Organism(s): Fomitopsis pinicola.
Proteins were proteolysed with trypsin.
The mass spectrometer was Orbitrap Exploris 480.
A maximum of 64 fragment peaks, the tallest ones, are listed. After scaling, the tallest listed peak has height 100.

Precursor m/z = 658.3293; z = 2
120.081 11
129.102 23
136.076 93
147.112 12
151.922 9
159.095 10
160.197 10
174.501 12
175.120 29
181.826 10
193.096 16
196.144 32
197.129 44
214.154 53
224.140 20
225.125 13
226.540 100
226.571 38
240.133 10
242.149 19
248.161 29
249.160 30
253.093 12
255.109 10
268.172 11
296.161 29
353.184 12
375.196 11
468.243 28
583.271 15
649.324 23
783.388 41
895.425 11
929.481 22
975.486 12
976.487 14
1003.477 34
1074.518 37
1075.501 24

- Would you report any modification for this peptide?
  None.

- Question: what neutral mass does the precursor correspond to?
  Neutral mass = 2 × (m/z − 1.00728) = 1314.644 Da.

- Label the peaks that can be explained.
  y1 +K (147.112), y2 +T (248.161), y4 +GY (468.243), y5 +D (583.271), y7 +SL (783.388), y9 +GY (1003.477), y10 +A (1074.518), b2 +QL (242.149), y1-H2O (129.102), b2-H2O (224.140), b2-NH3 (225.125), b3-NH3 (296.161), b4-NH3 (353.184), a2 (214.154), prec-H2O²⁺ (649.324), Imm-Y (136.076)

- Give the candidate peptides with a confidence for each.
  QLAGYSLDGYTK
Chance of being right: 99%

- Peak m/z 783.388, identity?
  The ion y7 accounts for m/z 783.388: the last 7 residues (SLDGYTK), charge 1+.

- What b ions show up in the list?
  b2.

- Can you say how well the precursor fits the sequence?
  theoretical_mz=658.3301; error=-1.2 ppm.